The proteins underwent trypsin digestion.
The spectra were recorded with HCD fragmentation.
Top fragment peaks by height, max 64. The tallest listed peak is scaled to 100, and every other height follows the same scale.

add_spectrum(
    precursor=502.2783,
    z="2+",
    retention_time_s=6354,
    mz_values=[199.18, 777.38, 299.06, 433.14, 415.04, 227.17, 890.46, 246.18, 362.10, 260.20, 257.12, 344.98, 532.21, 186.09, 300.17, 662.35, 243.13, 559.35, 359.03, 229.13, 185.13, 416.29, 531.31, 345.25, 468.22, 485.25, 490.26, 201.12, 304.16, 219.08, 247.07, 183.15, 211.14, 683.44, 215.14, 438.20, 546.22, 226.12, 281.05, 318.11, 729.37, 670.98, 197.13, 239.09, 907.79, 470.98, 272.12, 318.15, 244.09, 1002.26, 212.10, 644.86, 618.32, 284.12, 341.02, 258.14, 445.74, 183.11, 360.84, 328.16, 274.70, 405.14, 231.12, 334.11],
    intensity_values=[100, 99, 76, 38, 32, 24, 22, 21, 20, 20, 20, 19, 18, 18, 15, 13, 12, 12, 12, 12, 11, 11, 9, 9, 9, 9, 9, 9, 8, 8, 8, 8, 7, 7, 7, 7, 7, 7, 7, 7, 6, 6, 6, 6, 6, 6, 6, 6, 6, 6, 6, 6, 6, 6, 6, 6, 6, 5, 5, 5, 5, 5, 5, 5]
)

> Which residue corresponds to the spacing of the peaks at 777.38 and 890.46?
With a residue mass of 113.08, leucine or isoleucine (L/I) matches the gap of 113.08.

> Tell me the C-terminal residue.
That is lysine (K).

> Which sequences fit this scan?
LIDMDAVVK, probability 0.99

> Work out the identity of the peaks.
a2 at 199.18, b2 at 227.17, y2 at 246.18, internal-MDA at 318.11, y3 at 345.25, internal-DMD at 362.10, y4 at 416.29, internal-DMDA at 433.14, y8^2+ at 445.74, y5 at 531.31, y6 at 662.35, y7 at 777.38, y8 at 890.46

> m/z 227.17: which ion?
At m/z 227.17: b2, corresponding to the first 2 residues (LI), charge 1+.